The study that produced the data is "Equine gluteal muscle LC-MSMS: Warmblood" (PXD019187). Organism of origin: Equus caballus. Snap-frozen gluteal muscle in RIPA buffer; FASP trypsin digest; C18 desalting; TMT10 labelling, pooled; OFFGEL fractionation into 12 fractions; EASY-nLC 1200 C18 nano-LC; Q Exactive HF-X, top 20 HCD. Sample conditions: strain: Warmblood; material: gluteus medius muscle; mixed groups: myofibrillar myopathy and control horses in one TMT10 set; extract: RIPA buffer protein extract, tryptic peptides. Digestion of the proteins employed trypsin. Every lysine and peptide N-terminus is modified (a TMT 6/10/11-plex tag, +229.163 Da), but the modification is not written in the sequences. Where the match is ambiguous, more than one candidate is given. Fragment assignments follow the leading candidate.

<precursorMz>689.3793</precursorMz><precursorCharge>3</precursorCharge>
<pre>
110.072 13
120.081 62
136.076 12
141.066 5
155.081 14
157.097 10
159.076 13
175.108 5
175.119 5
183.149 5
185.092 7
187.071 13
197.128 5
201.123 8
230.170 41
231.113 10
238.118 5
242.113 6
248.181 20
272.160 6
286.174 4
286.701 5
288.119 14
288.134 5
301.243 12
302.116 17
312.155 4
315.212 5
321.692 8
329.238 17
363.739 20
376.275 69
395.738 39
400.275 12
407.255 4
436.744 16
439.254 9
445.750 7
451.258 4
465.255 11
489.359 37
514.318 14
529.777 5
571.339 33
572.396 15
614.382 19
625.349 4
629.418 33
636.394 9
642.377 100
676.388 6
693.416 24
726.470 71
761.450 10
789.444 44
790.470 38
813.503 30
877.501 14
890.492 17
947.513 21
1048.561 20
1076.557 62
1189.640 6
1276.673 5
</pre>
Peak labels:
376.275: y1
489.359: y2
636.394: y3
693.416: y4
790.470: y5
395.738: y5++
877.501: y6
439.254: y6++
329.238: b1
400.275: b2
514.318: b3
571.339: b4
642.377: b5
789.444: b6
890.492: b7
947.513: b8
1076.557: b9
1189.640: b10
1276.673: b11
572.396: y3-CH4SO
629.418: y4-CH4SO
676.388: y4-NH3
726.470: y5-CH4SO
363.739: y5-CH4SO++
813.503: y6-CH4SO
407.255: y6-CH4SO++
625.349: b5-NH3
301.243: a1
614.382: a5
761.450: a6
1048.561: a9
141.066: int. TG-H2O
155.081: int. PG
157.097: int. SP-CO
159.076: int. TG
185.092: int. SP
187.071: int. GE
201.123: int. IS
242.113: int. SPG
288.119: int. TGE
302.116: int. PGM(+15.99)
120.081: F immonium
230.170: cleaved tag
Assignment: VANGAFTGEISPGM(+15.99)IK
Certainty: confident
PTMs: oxidation on M14 | Precursor error: -5.9 ppm | Explained intensity: 87% | Backbone bonds with an ion: 15 of 15 | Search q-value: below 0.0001 | Protein match: Triosephosphate isomerase (TPI1, F6TZS9) | Order not shown by the fragments: none